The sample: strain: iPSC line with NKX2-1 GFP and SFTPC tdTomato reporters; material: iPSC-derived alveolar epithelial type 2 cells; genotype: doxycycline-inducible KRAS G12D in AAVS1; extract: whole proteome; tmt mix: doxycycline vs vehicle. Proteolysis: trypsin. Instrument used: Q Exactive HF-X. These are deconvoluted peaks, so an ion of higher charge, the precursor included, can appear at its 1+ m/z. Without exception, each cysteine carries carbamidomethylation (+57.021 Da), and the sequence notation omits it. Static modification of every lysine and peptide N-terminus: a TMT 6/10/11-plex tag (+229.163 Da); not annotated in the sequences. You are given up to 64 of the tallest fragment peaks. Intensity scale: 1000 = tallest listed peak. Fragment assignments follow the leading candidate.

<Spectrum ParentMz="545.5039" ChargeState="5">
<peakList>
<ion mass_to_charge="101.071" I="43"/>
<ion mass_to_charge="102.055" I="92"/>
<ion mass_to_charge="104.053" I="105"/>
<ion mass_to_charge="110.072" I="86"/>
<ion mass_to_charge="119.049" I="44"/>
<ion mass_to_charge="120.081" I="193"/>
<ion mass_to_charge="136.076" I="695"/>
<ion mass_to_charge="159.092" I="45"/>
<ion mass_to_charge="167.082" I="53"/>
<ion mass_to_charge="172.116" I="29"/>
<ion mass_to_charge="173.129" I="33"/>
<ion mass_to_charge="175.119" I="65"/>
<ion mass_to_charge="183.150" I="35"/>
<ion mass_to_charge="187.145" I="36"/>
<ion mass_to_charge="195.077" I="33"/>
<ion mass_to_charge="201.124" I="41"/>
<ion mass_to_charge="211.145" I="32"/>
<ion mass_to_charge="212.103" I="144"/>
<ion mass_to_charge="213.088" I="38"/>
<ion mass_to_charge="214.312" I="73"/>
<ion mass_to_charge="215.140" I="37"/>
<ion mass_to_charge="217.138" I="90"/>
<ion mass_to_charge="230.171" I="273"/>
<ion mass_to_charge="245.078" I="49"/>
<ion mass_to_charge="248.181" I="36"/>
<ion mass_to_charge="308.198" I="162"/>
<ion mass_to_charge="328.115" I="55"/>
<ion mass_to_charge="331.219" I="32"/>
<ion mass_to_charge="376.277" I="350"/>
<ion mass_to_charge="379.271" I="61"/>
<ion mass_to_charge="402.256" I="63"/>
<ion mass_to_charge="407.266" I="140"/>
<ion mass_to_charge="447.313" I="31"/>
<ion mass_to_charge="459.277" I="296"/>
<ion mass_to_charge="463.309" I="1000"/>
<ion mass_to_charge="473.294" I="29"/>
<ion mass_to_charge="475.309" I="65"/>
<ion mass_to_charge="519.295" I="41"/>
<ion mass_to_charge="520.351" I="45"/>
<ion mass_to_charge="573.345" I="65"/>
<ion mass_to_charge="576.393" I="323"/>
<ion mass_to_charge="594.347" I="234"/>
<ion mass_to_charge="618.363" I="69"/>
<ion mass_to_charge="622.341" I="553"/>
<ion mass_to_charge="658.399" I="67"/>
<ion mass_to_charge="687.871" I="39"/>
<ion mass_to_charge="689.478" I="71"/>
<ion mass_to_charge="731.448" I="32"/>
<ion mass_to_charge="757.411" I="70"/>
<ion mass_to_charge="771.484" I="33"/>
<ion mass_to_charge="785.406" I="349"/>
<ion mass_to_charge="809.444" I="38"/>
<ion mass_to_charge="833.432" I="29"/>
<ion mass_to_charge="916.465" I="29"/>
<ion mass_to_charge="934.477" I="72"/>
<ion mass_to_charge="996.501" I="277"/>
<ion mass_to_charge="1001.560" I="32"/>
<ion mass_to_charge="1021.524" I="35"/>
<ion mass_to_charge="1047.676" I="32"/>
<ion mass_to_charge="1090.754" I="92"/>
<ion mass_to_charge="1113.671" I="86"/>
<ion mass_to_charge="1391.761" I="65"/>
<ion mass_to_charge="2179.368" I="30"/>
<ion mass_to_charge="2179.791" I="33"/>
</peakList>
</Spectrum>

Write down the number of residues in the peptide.
It has 21 residues.

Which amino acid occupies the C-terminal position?
Lysine (K).

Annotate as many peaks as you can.
ion	m/z
y1 +K	376.277
y2 +S	463.309
y3 +I	576.393
y4 +L	689.478
b1 +T	331.219
b2 +A	402.256
b3 +G	459.277
b4 +Y	622.341
b5 +Y	785.406
b7 +PN	996.501
a4	594.347
a5	757.411
internal LS-CO	173.129
internal PL-CO	183.150
internal TL-CO	187.145
internal LS	201.124
internal PL	211.145
internal PN	212.103
internal TL	215.140
internal DE	245.078
internal PPL	308.198
internal PPLV	407.266
internal PNPPL	519.295
internal PPLVL	520.351
internal PNPPLV	618.363
immonium E	102.055
immonium Y	136.076
whole tag	230.171

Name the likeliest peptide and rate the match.
1. TAGYYPNPPLVLSSDETLISK (near certain)